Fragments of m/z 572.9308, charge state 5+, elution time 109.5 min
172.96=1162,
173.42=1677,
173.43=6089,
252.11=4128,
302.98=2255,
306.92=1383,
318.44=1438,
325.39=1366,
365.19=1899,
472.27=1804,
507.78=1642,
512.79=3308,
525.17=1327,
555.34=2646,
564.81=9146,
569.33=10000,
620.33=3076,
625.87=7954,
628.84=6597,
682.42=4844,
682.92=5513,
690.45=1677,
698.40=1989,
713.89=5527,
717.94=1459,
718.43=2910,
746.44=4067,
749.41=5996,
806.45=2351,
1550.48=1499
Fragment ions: [(252.11, "b2"), (365.19, "b3"), (472.27, "y9++"), (507.78, "y10++"), (512.79, "b8++"), (564.81, "y11++"), (569.33, "b9++"), (620.33, "y12-NH3++"), (625.87, "b10++"), (628.84, "y12++"), (682.42, "b11++"), (682.92, "b11++ isotope"), (713.89, "y14++"), (717.94, "b12++"), (746.44, "b13++"), (749.41, "y15++")]
Leading candidate: NHLVLYRQLLLAGLQNAGRSPTNLAK 0.90
Chemical formula: C127H214N40O35
Calculated mass: 2859.6195 Da
Error: -0.7 ppm
Matched intensity: 72%

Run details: Organism(s): Mus musculus. The protease used was trypsin. The instrument in this experiment was Orbitrap Fusion.